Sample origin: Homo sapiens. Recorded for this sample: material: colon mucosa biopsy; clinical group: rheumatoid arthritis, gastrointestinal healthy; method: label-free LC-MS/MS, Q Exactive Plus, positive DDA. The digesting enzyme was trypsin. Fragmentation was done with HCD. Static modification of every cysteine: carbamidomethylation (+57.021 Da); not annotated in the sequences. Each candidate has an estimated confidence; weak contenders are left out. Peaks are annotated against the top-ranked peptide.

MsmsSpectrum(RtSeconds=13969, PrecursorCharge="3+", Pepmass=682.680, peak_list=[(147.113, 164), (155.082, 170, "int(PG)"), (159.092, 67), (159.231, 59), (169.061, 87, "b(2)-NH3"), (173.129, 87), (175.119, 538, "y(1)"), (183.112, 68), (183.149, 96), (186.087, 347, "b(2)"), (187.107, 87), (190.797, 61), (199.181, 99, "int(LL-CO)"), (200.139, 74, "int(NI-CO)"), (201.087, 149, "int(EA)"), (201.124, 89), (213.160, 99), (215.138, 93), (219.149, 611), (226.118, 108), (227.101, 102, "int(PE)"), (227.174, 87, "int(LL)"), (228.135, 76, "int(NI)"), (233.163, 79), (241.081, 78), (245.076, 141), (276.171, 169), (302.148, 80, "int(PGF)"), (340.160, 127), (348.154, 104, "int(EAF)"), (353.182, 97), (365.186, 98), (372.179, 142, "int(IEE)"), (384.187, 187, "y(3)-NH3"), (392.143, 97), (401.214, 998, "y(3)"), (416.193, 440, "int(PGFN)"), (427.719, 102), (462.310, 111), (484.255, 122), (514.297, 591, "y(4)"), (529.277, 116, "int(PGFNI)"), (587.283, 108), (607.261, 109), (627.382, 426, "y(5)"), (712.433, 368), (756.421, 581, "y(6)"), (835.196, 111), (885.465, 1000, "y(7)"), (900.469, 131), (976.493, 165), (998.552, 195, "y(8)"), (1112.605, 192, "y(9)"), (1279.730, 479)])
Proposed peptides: {"GQEAFVPGFNIEELLPER isolated at M+1": 0.85, "GQEAFVPGFN(deam)IEELLPER": 0.05}
PTMs: none
Elemental formula: C93H141N23O29
Calculated monoisotopic mass: 2044.0266 Da
Bond coverage: 9 of 17
Protein match: Carbonic anhydrase 12 (CA12, O43570)
Position in protein: 197-214
Order not fixed by the main ion series: G1-Q2, E3-F9, P16-E17